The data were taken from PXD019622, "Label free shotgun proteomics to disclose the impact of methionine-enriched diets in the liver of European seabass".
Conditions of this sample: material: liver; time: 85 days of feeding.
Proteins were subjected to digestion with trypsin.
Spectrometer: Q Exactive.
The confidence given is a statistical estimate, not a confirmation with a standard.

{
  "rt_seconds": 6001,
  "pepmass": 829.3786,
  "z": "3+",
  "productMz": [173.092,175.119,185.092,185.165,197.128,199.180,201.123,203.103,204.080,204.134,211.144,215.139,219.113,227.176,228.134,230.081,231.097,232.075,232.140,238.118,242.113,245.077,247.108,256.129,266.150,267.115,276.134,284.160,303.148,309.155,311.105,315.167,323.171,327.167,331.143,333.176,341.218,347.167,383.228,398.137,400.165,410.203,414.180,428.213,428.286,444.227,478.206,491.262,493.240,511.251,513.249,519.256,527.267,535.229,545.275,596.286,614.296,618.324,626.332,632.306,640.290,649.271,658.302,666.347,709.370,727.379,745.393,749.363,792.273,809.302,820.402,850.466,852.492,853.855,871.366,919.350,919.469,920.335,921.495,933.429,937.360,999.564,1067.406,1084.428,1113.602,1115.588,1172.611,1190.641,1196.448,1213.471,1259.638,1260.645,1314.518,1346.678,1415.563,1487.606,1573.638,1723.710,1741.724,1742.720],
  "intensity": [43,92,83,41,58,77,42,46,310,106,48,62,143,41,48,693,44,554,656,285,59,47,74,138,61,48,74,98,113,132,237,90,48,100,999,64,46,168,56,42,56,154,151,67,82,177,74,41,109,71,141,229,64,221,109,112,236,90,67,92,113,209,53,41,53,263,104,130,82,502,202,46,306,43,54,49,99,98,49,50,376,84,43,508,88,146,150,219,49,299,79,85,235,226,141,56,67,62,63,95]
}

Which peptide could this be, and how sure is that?
C(cam)AVITSIPASATTEFQC(cam)NGMDGR (0.99)

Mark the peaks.
173.092 = AT internal, 175.119 = y1, 185.092 = TT-H2O internal, 197.128 = IT-H2O internal, 201.123 = SI internal, 203.103 = TT internal, 204.080 = a2, 211.144 = IP internal, 215.139 = IT internal, 231.097 = TE internal, 232.075 = b2, 232.140 = y2, 238.118 = PAS-H2O internal, 256.129 = PAS internal, 276.134 = FQ internal, 303.148 = a3, 327.167 = PASA internal, 331.143 = b3, 347.167 = y3, 428.213 = PASAT internal, 444.227 = b4, 478.206 = y4, 527.267 = b5-H2O, 535.229 = y5, 545.275 = b5, 614.296 = b6-H2O, 632.306 = b6, 649.271 = y6, 727.379 = b7-H2O, 745.393 = b7, 792.273 = y7-NH3, 809.302 = y7, 871.366 = y16++, 919.350 = y8-H2O, 920.335 = y8-NH3, 937.360 = y8, 1067.406 = y9-NH3, 1084.428 = y9, 1196.448 = y10-NH3, 1213.471 = y10, 1314.518 = y11, 1415.563 = y12, 1573.638 = y14, 1723.710 = y16-H2O, 1741.724 = y16, 1742.720 = y16 13C
Apparently also in the isolation window: YM(ox)SSGPVVAMVWEGK (2+), giving 204.134 = y2, 311.105 = b2, 333.176 = y3, 398.137 = b3, 519.256 = y4, 618.324 = y5, 749.363 = y6, 820.402 = y7, 919.469 = y8, 1115.588 = y10, 1172.611 = y11, 1259.638 = y12, 1346.678 = y13